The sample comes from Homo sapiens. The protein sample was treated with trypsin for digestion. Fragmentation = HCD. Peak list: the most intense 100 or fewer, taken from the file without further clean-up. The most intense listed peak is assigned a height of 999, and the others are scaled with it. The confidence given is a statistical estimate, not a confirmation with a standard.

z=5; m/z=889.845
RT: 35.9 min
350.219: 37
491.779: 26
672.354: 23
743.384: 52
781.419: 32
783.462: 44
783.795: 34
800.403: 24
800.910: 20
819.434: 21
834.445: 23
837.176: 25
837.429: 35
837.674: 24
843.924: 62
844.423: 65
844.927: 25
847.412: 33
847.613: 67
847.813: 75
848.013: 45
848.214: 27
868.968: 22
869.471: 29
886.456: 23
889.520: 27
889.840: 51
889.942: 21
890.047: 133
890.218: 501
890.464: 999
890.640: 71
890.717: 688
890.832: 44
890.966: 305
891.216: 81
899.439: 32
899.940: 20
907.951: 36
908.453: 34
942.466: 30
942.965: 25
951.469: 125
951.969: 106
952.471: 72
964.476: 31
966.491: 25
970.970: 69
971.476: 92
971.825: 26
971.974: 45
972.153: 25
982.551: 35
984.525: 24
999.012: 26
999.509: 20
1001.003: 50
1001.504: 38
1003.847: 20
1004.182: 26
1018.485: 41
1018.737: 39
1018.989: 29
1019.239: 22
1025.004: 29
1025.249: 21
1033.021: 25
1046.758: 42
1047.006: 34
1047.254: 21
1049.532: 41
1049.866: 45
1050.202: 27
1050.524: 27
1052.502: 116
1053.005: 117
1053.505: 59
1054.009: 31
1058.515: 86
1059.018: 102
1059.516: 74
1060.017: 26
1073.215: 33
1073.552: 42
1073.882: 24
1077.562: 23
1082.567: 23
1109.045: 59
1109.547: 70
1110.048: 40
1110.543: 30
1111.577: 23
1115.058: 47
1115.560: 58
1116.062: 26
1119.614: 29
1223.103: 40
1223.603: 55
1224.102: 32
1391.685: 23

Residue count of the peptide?
Number of residues: 39.

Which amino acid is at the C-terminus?
Residue: arginine (R).

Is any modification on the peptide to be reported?
None to report.

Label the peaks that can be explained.
* 982.551 = y8
* 491.779 = y8++
* 1119.614 = y9
* 800.403 = y13++
* 843.924 = y14++
* 907.951 = y15++
* 951.469 = y16++
* 1001.003 = y17++
* 1058.515 = y18++
* 1115.058 = y19++
* 847.412 = y37^5
* 350.219 = b3
* 970.970 = b18++
* 1052.502 = b19++
* 1109.045 = b20++
* 1223.103 = b22++
* 899.439 = y15-NH3++
* 942.466 = y16-H2O++
* 889.840 = precursor^5
* 800.910 = y13++ isotope
* 844.423 = y14++ isotope
* 844.927 = y14++ 2nd isotope
* 847.613 = y37^5 isotope
* 847.813 = y37^5 2nd isotope
* 848.013 = y37^5 3rd isotope
* 890.047 = precursor^5 isotope
* 899.940 = y15-NH3++ isotope
* 908.453 = y15++ isotope
* 942.965 = y16-H2O++ isotope
* 951.969 = y16++ isotope
* 952.471 = y16++ 2nd isotope
* 971.476 = b18++ isotope
* 971.974 = b18++ 2nd isotope
* 1001.504 = y17++ isotope
* 1053.005 = b19++ isotope
* 1053.505 = b19++ 2nd isotope
* 1054.009 = b19++ 3rd isotope
* 1059.018 = y18++ isotope
* 1059.516 = y18++ 2nd isotope
* 1060.017 = y18++ 3rd isotope
* 1109.547 = b20++ isotope
* 1110.048 = b20++ 2nd isotope
* 1110.543 = b20++ 3rd isotope
* 1115.560 = y19++ isotope
* 1116.062 = y19++ 2nd isotope
* 1223.603 = b22++ isotope
* 1224.102 = b22++ 2nd isotope

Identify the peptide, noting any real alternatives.
LVHADLSEFNMLYHGGGVYIIDVSQSVEHDHPHALEFLR
Certainty: 99%